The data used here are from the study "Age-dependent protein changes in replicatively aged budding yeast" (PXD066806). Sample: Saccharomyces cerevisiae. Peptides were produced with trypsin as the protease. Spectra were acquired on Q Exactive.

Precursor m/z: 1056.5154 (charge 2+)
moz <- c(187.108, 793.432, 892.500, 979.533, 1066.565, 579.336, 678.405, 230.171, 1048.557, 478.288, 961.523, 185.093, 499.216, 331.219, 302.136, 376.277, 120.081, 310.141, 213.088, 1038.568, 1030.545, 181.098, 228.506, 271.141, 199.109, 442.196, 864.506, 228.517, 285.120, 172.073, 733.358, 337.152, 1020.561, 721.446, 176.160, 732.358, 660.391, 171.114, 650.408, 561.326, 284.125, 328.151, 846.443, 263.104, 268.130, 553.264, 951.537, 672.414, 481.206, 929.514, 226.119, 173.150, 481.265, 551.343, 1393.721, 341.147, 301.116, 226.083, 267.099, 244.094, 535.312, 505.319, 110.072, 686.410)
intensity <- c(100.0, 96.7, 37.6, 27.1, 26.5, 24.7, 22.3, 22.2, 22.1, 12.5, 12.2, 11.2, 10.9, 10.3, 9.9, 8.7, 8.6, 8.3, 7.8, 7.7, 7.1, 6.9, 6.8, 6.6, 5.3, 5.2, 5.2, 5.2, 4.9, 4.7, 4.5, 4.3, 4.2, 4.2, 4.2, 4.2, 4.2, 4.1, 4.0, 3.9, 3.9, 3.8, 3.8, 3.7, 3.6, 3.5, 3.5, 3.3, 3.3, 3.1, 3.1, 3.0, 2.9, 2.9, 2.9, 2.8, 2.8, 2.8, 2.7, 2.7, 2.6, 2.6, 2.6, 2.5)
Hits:
* [TMT6plex]-TFTVDVSSPTENGVFDPA: almost certain, 99%
Mods: a TMT 6/10/11-plex tag on the N-terminus
Elemental formula: C91[13C]4H143N20[15N]O33
Precursor error: -4.7 ppm
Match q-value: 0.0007
Ions assigned: 187.108 (y2), 302.136 (y3), 331.219 (b1), 478.288 (b2), 579.336 (b3), 678.405 (b4), 793.432 (b5), 892.500 (b6), 979.533 (b7), 1066.565 (b8), 1393.721 (b11), 284.125 (y3-H2O), 561.326 (b3-H2O), 660.391 (b4-H2O), 961.523 (b7-H2O), 1048.557 (b8-H2O), 551.343 (a3), 650.408 (a4), 864.506 (a6), 951.537 (a7), 1038.568 (a8), 171.114 (int(PT-CO)), 172.073 (int(NG)), 181.098 (int(PT-H2O)), 185.093 (int(SP)), 199.109 (int(PT)), 213.088 (int(DP)), 226.083 (int(EN-H2O)), 244.094 (int(EN)), 263.104 (int(FD)), 271.141 (int(NGV)), 301.116 (int(ENG)), 310.141 (int(PTE-H2O)), 328.151 (int(PTE)), 442.196 (int(PTEN)), 499.216 (int(PTENG)), 120.081 (F immonium), 230.171 (tag ion)